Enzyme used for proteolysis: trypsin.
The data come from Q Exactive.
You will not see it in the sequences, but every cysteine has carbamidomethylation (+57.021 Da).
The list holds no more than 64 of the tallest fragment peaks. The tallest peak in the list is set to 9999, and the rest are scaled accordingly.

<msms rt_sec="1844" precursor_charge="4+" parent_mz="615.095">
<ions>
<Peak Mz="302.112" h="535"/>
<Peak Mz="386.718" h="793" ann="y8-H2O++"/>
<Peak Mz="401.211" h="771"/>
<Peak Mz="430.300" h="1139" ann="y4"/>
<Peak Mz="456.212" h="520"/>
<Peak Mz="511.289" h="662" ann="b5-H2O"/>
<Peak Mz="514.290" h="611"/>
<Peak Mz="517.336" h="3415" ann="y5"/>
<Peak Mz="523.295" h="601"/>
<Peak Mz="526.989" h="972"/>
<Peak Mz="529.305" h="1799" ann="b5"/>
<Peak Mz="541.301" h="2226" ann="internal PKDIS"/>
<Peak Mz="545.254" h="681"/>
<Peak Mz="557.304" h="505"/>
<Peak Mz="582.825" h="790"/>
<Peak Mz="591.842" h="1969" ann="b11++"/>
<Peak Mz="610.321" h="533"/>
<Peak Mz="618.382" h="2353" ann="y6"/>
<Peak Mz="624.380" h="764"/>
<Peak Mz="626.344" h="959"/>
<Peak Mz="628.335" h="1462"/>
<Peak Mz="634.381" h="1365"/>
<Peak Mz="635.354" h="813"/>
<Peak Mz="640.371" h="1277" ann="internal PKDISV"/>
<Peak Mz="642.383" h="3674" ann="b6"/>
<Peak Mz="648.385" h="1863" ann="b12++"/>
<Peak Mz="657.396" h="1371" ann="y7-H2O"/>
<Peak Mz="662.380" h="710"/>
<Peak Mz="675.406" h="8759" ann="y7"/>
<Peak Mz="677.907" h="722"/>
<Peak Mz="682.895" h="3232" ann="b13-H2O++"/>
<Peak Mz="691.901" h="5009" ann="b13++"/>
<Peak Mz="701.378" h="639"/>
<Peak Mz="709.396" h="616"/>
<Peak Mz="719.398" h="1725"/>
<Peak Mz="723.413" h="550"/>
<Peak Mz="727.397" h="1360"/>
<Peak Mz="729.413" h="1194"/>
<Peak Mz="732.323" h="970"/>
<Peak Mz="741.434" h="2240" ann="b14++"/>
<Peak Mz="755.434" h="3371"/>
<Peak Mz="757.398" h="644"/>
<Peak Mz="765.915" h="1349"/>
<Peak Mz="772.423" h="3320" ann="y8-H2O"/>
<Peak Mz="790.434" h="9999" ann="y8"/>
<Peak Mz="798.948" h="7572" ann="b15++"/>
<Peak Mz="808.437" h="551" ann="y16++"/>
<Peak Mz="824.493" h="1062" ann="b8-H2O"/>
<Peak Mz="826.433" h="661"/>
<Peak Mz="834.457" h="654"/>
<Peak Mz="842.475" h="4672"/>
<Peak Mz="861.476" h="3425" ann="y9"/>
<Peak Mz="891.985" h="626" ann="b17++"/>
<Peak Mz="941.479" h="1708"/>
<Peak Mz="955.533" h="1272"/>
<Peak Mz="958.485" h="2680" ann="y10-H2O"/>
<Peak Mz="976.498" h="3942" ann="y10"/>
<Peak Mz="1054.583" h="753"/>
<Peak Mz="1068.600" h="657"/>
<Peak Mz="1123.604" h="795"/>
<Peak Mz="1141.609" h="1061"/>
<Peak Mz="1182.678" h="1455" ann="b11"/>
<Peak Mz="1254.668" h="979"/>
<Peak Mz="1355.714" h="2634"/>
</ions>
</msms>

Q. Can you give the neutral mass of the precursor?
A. Subtract 1.00728 from the m/z and multiply the result by 4: 2456.351 Da.

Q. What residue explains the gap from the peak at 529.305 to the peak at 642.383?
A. The step is 113.078; leucine or isoleucine (L/I) has residue mass 113.084 and matches it.

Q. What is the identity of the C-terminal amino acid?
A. Lysine, written K.

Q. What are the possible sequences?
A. LKTGEILSPKDISVDADGTSLAVK
P(correct): 0.99
Lower-ranked matches: none found

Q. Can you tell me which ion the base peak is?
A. At m/z 790.434 the ion is y8, which denotes the last 8 residues (DGTSLAVK), charge 1+.

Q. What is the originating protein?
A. Probable inactive shikimate kinase like 2, chloroplastic (SKL2, O82290), residues 95 to 118; number of other genes with the same peptide: 1.

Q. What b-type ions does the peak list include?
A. b5, b6, b11, b12, b13, b14, b15 and b17.